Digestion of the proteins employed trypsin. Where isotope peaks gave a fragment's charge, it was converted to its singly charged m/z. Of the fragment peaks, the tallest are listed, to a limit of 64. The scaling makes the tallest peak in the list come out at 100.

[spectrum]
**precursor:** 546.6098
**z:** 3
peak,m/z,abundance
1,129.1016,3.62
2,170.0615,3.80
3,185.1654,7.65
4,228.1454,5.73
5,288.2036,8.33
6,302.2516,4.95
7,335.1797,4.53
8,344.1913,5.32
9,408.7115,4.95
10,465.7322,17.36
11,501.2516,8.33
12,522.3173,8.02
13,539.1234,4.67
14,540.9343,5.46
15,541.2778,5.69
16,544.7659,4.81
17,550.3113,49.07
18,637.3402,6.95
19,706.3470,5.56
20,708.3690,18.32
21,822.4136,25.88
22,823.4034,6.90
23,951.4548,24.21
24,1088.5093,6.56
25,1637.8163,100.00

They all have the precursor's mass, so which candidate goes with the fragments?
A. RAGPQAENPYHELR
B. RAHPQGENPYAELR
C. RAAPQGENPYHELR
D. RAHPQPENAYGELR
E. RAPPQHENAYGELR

E. The b and y ion matches total 2 for A, 2 for B, 2 for C, 10 for D and 12 for E.

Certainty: 0.99
Assigned peaks: 228.15 is b2, 288.20 is y2, 335.18 is b6-H2O++, 344.19 is b6++, 408.71 is b7++, 465.73 is b8++, 501.25 is b9++, 522.32 is a5, 540.93 is p-NH3+++, 544.77 is y9++, 550.31 is b5, 708.37 is y6, 822.41 is y7, 951.45 is y8, 1088.51 is y9, 1637.82 is p